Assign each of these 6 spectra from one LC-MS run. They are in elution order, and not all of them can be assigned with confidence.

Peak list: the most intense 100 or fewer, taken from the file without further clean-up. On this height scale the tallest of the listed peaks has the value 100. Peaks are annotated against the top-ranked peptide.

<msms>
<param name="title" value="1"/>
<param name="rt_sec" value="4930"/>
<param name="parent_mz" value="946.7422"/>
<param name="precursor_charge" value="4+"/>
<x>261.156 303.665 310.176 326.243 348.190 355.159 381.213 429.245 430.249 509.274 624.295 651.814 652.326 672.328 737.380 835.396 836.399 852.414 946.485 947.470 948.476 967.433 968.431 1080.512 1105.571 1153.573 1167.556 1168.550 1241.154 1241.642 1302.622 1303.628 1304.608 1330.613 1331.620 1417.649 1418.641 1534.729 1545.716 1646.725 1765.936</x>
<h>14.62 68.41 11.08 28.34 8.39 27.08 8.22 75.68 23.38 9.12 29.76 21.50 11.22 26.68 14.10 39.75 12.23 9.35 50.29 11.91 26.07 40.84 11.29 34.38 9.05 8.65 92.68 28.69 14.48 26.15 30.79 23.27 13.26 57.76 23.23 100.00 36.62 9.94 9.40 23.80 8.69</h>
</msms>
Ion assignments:
- y2 +NK, 261.156
- y4 +PA, 429.245
- y6 +NE, 672.328
- y7 +Y, 835.396
- y8 +L, 948.476
- y11 +PQE, 1302.622
- y11^2, 651.814
- b3 +IVI, 326.243
- b21^2, 1105.571
- b21^3, 737.380
- b24^2 +IGT, 1241.154
- precursor^4, 946.485
- int. PQE, 355.159
- y4 isotope, 430.249
- y7 isotope, 836.399
- y11 isotope, 1303.628
ID: IVIMSATPN[Deamidated]PDKTGSIGRIEQIGTPQELYNEPANK isolated at M+1
Match confidence: weak
Runners-up: IVIMSATPNPDKTGSIGRIEQ[Deamidated]IGTPQELYNEPANK isolated at M+1 [very weak]; IVIMSATPNPDKTGSIGRIEQIGTPQELYNEPANK isolated at M+2 [very weak]

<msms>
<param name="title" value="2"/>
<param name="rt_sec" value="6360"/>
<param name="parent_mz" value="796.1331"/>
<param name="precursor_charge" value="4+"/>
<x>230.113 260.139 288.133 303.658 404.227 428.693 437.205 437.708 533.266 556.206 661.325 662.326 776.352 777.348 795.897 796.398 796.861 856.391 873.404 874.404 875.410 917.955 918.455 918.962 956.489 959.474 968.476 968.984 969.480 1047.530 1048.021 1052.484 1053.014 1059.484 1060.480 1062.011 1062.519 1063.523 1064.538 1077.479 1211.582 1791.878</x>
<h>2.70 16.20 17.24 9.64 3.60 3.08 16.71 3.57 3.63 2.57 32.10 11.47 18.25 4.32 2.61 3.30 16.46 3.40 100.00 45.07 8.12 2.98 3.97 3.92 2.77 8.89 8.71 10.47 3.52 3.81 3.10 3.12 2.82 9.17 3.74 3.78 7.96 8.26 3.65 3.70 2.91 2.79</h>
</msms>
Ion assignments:
- y3 +TQR, 404.227
- y4 +E, 533.266
- y5 +Q, 661.325
- y6 +D, 776.352
- y7 +P, 873.404
- y7^2, 437.205
- y8 +W, 1059.484
- b2 +TW, 288.133
- b9, 1077.479
- b15^2, 917.955
- b16^2 +T, 968.476
- y7-NH3^2, 428.693
- b16-H2O^2, 959.474
- b17-NH3^2, 1053.014
- a2, 260.139
- int. TQ, 230.113
- y7^2 isotope, 437.708
- y5 isotope, 662.326
- y6 isotope, 777.348
- y7 isotope, 874.404
- y7 2nd isotope, 875.410
- b15^2 isotope, 918.455
- b15^2 2nd isotope, 918.962
- b16^2 isotope, 968.984
- b16^2 2nd isotope, 969.480
- y8 isotope, 1060.480
ID: TWTQSTEKDFRPLLMTWWPDQETQR isolated at M+1
Match confidence: very weak
Runners-up: TWTQSTEKDFR[Deamidated]PLLMTWWPDQETQR [very weak]

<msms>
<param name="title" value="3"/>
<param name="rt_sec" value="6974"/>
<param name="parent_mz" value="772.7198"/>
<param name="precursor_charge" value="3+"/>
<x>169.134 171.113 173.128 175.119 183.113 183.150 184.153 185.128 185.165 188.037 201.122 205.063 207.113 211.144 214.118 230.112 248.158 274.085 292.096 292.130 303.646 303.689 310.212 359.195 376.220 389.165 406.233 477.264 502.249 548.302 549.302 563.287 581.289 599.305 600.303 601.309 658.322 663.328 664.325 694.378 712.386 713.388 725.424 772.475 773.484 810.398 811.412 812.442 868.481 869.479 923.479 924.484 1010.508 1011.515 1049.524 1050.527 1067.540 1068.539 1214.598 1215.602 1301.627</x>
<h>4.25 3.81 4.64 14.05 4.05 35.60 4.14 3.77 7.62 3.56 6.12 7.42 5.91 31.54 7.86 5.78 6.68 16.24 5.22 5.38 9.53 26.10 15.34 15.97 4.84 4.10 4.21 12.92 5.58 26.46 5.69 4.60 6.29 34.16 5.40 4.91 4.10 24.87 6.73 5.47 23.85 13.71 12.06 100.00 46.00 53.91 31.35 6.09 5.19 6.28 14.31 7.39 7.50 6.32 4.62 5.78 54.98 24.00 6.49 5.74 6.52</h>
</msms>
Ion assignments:
- y2 +TK, 248.158
- y3 +Q, 376.220
- y4 +T, 477.264
- y5 +A, 548.302
- y6 +D, 663.328
- y7 +F, 810.398
- y8 +L, 923.479
- y9 +S, 1010.508
- y10 +G, 1067.540
- y11 +F, 1214.598
- y12 +S, 1301.627
- b2 +PI, 211.144
- b3 +V, 310.212
- b6 +SSD, 599.305
- b7 +I, 712.386
- b9 +VG, 868.481
- y3-NH3, 359.195
- y10-H2O, 1049.524
- b6-H2O, 581.289
- b7-H2O, 694.378
- a2, 183.150
- int. SL-CO, 173.128
- int. SL-H2O, 183.113
- int. SL, 201.122
- int. GM[Oxidation], 205.063
- int. TQ, 230.112
- int. GM[Oxidation]S-H2O, 274.085
- int. GM[Oxidation]S, 292.096
- int. SFG, 292.130
- int. VSSD, 389.165
- a2 isotope, 184.153
- y5 isotope, 549.302
- b6 isotope, 600.303
- b7 isotope, 713.388
- y8 isotope, 924.484
- y9 isotope, 1011.515
- y10-H2O isotope, 1050.527
- y10 isotope, 1068.539
- y11 isotope, 1215.602
ID: PIVSSDIVGM[Oxidation]SFGSLFDATQTK
Match confidence: very strong

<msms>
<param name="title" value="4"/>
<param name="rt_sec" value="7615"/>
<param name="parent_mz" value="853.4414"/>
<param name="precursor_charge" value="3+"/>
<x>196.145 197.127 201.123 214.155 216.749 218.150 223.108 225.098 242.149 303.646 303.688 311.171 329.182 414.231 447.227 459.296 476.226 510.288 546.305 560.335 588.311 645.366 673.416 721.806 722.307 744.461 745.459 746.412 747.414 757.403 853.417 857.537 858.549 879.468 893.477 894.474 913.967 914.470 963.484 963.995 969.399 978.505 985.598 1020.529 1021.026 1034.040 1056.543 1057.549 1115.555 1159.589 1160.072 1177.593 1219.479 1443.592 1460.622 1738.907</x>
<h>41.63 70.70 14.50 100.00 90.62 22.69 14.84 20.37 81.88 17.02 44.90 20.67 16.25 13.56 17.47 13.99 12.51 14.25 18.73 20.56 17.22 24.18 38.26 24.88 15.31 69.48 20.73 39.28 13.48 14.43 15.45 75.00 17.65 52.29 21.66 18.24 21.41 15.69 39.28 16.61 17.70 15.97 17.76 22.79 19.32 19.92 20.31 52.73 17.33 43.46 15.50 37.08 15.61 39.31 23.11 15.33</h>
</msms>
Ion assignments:
- y2 +AK, 218.150
- y4 +QL, 459.296
- y5 +T, 560.335
- y6 +L, 673.416
- y7 +A, 744.461
- y8 +L, 857.537
- y9 +Q, 985.598
- y15, 1738.907
- y18^2 +LQS, 1034.040
- y19^2 +Y, 1115.555
- b2 +QL, 242.149
- b3 +S, 329.182
- b12, 1460.622
- y2-NH3, 201.123
- b3-H2O, 311.171
- b5-NH3, 588.311
- b12-NH3, 1443.592
- a2, 214.155
- int. ALTQ, 414.231
- y7 isotope, 745.459
ID: QLSYLQSPEYNDLQLALTQLAK + a sodium ion in place of a proton (+21.982 Da) (site open)
Match confidence: strong

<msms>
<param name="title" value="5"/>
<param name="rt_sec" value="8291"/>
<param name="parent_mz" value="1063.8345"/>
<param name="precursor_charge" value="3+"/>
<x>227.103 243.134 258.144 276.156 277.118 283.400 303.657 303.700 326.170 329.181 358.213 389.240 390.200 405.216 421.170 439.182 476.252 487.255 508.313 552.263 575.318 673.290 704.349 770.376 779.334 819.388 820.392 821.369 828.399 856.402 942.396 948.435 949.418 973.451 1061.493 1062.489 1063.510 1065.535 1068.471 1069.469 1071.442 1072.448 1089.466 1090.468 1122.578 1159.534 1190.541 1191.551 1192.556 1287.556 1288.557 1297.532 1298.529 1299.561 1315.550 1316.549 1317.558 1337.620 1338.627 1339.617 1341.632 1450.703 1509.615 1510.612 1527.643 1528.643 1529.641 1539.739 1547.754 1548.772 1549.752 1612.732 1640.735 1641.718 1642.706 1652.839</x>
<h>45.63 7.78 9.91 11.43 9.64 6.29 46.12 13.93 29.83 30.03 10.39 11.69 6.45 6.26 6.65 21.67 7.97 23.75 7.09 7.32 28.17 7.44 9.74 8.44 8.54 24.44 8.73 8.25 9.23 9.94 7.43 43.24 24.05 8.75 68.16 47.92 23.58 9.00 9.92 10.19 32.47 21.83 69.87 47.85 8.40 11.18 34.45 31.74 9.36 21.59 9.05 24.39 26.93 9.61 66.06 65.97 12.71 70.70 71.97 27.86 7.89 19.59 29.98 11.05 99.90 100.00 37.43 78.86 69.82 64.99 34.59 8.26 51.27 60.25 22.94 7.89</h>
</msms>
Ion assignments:
- y2 +EK, 276.156
- y3 +I, 389.240
- y4 +W, 575.318
- y5 +E, 704.349
- y6 +D, 819.388
- y7 +E, 948.435
- y9 +EI, 1190.541
- y10 +F, 1337.620
- y11 +I, 1450.703
- y12 +P, 1547.754
- b7, 779.334
- b8 +Y, 942.396
- b9 +F, 1089.466
- b11 +PE, 1315.550
- b13 +PD, 1527.643
- b14 +L, 1640.735
- y2-H2O, 258.144
- b9-H2O, 1071.442
- b11-H2O, 1297.532
- b11-NH3, 1298.529
- b13-H2O, 1509.615
- a11, 1287.556
- a14, 1612.732
- int. PE, 227.103
- int. EI, 243.134
- int. FE, 277.118
- int. PDL, 326.170
- int. PIF, 358.213
- int. IFE, 390.200
- int. PEPD, 439.182
- int. PIFE, 487.255
- int. PEPDL, 552.263
- y6 isotope, 820.392
- b9-H2O isotope, 1072.448
- b9 isotope, 1090.468
- y9 isotope, 1191.551
- y9 2nd isotope, 1192.556
- a11 isotope, 1288.557
- b11 isotope, 1316.549
- b11 2nd isotope, 1317.558
- y10 isotope, 1338.627
- b13-H2O isotope, 1510.612
- b13 isotope, 1528.643
- b13 2nd isotope, 1529.641
ID: EGSADYRYFPEPDLPIFEIEDEWIEK isolated at M+2
Match confidence: very strong

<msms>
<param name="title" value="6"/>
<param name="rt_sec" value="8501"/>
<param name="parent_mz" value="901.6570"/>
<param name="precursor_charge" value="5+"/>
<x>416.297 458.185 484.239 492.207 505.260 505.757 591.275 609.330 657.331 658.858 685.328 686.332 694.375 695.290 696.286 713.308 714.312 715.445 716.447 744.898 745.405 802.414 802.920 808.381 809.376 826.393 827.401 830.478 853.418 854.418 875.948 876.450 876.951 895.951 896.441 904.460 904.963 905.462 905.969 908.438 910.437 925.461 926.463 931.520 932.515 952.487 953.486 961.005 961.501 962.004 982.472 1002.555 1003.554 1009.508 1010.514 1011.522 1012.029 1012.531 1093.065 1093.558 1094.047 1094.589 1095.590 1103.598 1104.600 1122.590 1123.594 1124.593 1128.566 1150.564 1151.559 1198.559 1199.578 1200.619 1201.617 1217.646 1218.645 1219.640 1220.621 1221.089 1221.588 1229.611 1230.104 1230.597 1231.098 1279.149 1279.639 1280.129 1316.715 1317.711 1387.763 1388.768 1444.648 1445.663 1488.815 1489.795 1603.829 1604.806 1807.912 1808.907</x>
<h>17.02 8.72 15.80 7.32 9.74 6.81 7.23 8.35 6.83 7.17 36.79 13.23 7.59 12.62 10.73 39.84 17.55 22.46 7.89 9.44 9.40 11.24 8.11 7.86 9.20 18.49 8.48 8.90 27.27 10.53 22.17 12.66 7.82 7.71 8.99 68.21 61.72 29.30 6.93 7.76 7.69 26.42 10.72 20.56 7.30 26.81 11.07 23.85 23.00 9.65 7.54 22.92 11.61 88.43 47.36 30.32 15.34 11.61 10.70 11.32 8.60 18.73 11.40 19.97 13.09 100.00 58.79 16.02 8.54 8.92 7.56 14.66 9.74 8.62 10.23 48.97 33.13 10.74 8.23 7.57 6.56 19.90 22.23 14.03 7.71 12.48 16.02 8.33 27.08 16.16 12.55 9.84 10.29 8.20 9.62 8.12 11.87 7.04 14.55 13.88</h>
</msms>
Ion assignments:
- y3 +KIR, 416.297
- y6 +ALD, 715.445
- y7 +D, 830.478
- y8 +T, 931.520
- y9 +A, 1002.555
- y10 +T, 1103.598
- y11 +N, 1217.646
- y11^2, 609.330
- y12 +V, 1316.715
- y12^2, 658.858
- y13 +A, 1387.763
- y13^2, 694.375
- y14 +T, 1488.815
- y14^2, 744.898
- y15 +D, 1603.829
- y15^2, 802.414
- y16^2 +F, 875.948
- y17 +G, 1807.912
- y17^2, 904.460
- y18^2 +I, 961.005
- y20^2 +YT, 1093.065
- y21^2 +D, 1150.564
- y23^2 +GT, 1229.611
- y24^2 +V, 1279.149
- b6, 685.328
- b8 +PA, 853.418
- b9 +V, 952.487
- b10 +G, 1009.508
- b10^2, 505.260
- b11 +L, 1122.590
- y11-NH3, 1200.619
- y17-NH3^2, 895.951
- y23-NH3^2, 1221.089
- b12-H2O, 1201.617
- a6, 657.331
- int. IDND, 458.185
- int. PGTID, 484.239
- b10^2 isotope, 505.757
- b6 isotope, 686.332
- y6 isotope, 716.447
- y14^2 isotope, 745.405
- y15^2 isotope, 802.920
- b8 isotope, 854.418
- y16^2 isotope, 876.450
- y16^2 2nd isotope, 876.951
- y17^2 isotope, 904.963
- y17^2 2nd isotope, 905.462
- y17^2 3rd isotope, 905.969
- y8 isotope, 932.515
- b9 isotope, 953.486
- y18^2 isotope, 961.501
- y18^2 2nd isotope, 962.004
- y9 isotope, 1003.554
- b10 isotope, 1010.514
- b10 2nd isotope, 1011.522
- b10 3rd isotope, 1012.531
- y20^2 isotope, 1093.558
- y10 isotope, 1104.600
- b11 isotope, 1123.594
- b11 2nd isotope, 1124.593
- y11 isotope, 1218.645
- y11 2nd isotope, 1219.640
- y23-NH3^2 isotope, 1221.588
- y23^2 isotope, 1230.104
- y23^2 2nd isotope, 1230.597
- y23^2 3rd isotope, 1231.098
- y12 isotope, 1317.711
- y13 isotope, 1388.768
- y17 isotope, 1808.907
ID: LTEHGFPAVGLPGTIDNDIVGTDYTIGFDTAVNTATDALDKIR
Match confidence: strong

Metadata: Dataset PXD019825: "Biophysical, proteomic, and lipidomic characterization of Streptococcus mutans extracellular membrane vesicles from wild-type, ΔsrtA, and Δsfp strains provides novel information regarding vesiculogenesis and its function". Sample origin: Streptococcus mutans serotype C. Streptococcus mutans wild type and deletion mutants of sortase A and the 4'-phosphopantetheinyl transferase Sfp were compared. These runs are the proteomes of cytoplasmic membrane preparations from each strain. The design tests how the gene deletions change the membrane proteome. The sample: material: cytoplasmic membrane; medium: Terleckyj defined medium; genotype: wild type. Digestion protease: trypsin. The measurements were made on Q Exactive HF.